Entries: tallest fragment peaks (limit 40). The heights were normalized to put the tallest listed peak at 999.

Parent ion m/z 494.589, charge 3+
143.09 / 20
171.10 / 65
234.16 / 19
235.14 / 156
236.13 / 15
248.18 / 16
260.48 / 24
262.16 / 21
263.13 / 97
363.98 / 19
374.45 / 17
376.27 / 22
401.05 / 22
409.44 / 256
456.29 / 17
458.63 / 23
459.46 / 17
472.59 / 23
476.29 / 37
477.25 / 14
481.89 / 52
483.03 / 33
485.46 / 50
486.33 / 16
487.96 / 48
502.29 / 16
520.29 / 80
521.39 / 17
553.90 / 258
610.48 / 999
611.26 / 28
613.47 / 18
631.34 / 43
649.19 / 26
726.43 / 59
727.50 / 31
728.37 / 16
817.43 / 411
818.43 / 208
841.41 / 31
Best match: DFLDDKVEPYLK [0.99]
Formula: C69H104N14O22 | Calculated mass: 1480.7450 Da | Explained intensity: 52%
Annotated peaks: y10++ at 610.48, y9++ at 553.90, a2+ at 235.14, b2+ at 263.13, y4+ at 520.29, b8++ at 481.89, y5-H2O+ at 631.34, y5+ at 649.19, b3+ at 376.27, y4+ 13C at 521.39

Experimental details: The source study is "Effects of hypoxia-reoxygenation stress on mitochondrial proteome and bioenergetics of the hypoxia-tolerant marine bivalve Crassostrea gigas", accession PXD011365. The sample originates from Magallana gigas. Sample conditions: material: gill mitochondria; extract: phosphoprotein-enriched mitochondrial proteins. The protein sample was treated with trypsin for digestion. Fragments were measured at unit resolution, so match them within 0.5 m/z.